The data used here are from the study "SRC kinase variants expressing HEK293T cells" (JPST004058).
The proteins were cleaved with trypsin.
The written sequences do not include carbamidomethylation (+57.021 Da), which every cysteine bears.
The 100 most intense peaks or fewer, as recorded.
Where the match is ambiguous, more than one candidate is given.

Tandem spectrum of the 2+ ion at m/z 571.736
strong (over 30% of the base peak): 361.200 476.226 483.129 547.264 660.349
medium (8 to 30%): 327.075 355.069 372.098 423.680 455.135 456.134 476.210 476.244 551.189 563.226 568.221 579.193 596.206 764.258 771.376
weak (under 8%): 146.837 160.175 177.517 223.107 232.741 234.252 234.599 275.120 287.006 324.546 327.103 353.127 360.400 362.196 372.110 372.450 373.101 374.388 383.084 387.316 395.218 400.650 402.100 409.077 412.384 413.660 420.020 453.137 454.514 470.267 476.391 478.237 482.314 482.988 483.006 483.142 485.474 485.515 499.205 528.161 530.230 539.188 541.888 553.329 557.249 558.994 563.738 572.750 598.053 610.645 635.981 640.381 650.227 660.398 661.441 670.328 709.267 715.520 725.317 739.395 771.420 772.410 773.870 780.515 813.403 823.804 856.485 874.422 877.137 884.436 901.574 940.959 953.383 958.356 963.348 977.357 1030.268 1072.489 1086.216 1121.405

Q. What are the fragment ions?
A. 327.08 a2 | 355.07 b2 | 361.20 y2 | 372.10 int. Y[Phospho]Q | 373.10 int. Y[Phospho]Q isotope | 455.14 a3 | 476.23 y3 | 483.13 b3 | 547.26 y4 | 563.23 prec-NH3(2+) | 568.22 a4 | 579.19 b4-NH3 | 596.21 b4 | 650.23 b5-NH3 | 660.35 y5 | 764.26 b6-H2O | 771.38 y6-NH3

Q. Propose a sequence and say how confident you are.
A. {"[Gln->pyro-Glu]-QY[Phospho]QLADWR": 0.99}